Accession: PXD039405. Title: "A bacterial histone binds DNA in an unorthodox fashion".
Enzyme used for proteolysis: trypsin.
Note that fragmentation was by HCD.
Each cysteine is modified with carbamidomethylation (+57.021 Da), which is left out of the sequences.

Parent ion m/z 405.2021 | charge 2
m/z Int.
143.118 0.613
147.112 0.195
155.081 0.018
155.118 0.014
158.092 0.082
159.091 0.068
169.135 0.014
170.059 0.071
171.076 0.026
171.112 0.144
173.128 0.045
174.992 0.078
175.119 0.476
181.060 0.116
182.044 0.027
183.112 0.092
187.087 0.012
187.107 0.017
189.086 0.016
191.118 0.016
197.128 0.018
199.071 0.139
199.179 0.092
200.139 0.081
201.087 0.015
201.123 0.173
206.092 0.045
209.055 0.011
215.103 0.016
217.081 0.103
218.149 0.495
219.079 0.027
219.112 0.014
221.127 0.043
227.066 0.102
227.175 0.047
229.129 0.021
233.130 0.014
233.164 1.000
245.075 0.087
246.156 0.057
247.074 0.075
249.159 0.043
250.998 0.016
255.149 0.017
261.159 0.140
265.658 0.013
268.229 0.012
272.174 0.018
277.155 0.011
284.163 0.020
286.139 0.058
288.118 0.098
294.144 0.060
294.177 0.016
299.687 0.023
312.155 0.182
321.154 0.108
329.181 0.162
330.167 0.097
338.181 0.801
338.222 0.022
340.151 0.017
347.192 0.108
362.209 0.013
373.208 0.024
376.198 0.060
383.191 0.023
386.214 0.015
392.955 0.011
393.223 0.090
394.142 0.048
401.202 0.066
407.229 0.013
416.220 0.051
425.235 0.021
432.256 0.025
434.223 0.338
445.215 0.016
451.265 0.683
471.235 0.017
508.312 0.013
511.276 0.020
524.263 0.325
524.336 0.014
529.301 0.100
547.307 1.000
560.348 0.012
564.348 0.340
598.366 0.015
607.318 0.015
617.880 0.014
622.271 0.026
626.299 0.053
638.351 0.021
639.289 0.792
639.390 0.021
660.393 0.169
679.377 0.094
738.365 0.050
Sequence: AVDMFAR
How sure: almost certain, 99%
Close rivals: none
Mods: none; Precursor error: -0.6 ppm; Source protein: Iron-sulfur cluster carrier protein (B9G79_13010, A0A1Z3NAG7); Position in protein: 171-177; Species: Bdellovibrio bacteriovorus; Order taken from the database: none
Assigned peaks: 143.118 -> a2, 158.092 -> y1-NH3, 171.112 -> b2, 175.119 -> y1, 229.129 -> y2-NH3, 246.156 -> y2, 286.139 -> b3, 376.198 -> y3-NH3, 393.223 -> y3, 394.142 -> internal DMF, 524.263 -> y4, 639.289 -> y5, 738.365 -> y6